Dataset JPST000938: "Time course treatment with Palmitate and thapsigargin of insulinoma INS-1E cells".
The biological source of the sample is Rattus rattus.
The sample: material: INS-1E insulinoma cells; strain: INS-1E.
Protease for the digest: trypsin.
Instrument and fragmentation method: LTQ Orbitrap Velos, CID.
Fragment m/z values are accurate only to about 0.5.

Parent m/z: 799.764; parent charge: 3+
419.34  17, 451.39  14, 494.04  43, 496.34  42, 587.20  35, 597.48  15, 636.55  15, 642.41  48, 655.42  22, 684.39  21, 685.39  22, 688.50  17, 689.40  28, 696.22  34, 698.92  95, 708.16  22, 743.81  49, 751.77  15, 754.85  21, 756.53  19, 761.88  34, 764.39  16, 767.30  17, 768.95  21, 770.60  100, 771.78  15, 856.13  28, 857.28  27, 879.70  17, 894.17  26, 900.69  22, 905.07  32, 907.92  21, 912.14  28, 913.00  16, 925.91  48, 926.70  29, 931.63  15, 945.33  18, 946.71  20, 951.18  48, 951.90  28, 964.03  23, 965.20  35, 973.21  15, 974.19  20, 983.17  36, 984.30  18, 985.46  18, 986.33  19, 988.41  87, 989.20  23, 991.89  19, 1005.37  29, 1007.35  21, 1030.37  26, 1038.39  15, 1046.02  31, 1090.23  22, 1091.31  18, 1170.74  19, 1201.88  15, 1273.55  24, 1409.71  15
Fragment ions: y4 = 496.34, y6 +VT = 696.22, y8 +SE = 912.14, y9 +A = 983.17, y13^2 = 684.39, b4 = 689.40, b7 +PDE = 1030.37, b11^2 = 708.16, b12^2 +A = 743.81, b16^2 = 951.18, b10-18^2 = 642.41, b11-18^2 = 698.92, y8+i = 913.00, y9+i = 984.30
Assignment: [+304.2054]-VSVVPDEVATIASEVTSFSR
How sure: fairly high, 90%
Mods: an iTRAQ 8-plex tag on the N-terminus | Calculated mass: 2396.2742 Da | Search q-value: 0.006 | Neutral mass: 2396.270 Da | Order not shown by the fragments: V1-V4, P5-E7, V8-I11, S13-E14, V15-T16, S17-R20